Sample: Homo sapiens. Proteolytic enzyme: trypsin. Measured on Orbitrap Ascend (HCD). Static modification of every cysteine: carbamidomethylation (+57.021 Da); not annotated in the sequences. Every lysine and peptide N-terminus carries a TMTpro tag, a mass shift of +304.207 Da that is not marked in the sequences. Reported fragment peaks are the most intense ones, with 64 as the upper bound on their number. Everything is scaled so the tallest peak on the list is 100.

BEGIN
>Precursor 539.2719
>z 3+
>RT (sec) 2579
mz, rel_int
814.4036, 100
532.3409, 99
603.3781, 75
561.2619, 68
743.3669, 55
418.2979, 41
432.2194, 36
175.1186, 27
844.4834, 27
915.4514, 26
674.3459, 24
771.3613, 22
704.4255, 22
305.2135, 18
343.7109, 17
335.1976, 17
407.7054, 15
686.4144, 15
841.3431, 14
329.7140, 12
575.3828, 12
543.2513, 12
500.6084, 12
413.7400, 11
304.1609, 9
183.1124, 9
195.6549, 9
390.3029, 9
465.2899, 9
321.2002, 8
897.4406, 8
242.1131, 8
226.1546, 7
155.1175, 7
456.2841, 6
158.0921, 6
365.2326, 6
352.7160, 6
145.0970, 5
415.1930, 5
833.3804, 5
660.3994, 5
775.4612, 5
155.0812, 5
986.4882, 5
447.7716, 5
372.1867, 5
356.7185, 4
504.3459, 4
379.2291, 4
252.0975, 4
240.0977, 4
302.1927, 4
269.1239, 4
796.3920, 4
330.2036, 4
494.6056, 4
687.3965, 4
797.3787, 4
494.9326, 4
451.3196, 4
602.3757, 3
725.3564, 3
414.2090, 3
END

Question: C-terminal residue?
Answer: It is arginine (R).

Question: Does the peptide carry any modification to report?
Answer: Yes, the peptide carries phosphorylation on S6.

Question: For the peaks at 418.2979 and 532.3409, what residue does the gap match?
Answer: The separation is 114.0430, consistent with asparagine (N) at residue mass 114.0429.

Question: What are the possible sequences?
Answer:
* LNATAS[Phospho]LEQER (99%)

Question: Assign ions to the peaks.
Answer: [(158.0921, "y1-NH3"), (175.1186, "y1"), (304.1609, "y2"), (305.2135, "tag ion"), (372.1867, "y6-H3PO4^2+"), (390.3029, "a1"), (407.7054, "y7-H3PO4^2+"), (414.2090, "y3-H2O"), (415.1930, "y3-NH3"), (418.2979, "b1"), (432.2194, "y3"), (504.3459, "a2"), (532.3409, "b2"), (543.2513, "y4-H2O"), (561.2619, "y4"), (575.3828, "a3"), (603.3781, "b3"), (674.3459, "y5"), (686.4144, "b4-H2O"), (687.3965, "b4-NH3"), (704.4255, "b4"), (743.3669, "y6-H3PO4"), (775.4612, "b5"), (814.4036, "y7-H3PO4"), (841.3431, "y6"), (844.4834, "b6-H3PO4"), (915.4514, "y8-H3PO4"), (986.4882, "y9-H3PO4")]

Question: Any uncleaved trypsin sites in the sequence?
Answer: The peptide contains none.

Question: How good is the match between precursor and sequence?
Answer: We calculate m/z 539.2719, so the error is 0.0 ppm.